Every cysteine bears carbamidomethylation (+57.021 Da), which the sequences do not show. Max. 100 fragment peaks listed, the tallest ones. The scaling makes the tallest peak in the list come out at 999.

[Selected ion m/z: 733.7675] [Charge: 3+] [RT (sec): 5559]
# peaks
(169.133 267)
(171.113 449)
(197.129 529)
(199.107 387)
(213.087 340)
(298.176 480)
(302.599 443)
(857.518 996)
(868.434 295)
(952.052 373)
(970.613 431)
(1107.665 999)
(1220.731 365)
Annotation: y8 = 857.518 | y9 = 970.613 | y10 = 1107.665 | y11 = 1220.731 | b2 = 197.129 | b3 = 298.176 | a2 = 169.133 | int. AV = 171.113 | int. PT = 199.107 | int. PD = 213.087
Interpretation: VPTPDVSLAVLHLTIARPATK
Conf.: 0.90
Close rivals: none
Monoisotopic mass: 2198.2787 Da
Mass error: +0.9 ppm
Backbone bonds with an ion: 6 of 20
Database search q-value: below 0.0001
Observed mass: 2198.281 Da
Order taken from the database: V1-P2, P4-V10, T14-K21

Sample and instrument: In terms of species, the sample is from Microbacterium sp. Recorded for this sample: strain: Viu2A. The enzyme used for digestion was trypsin. Tandem mass spectra were obtained on Q Exactive HF.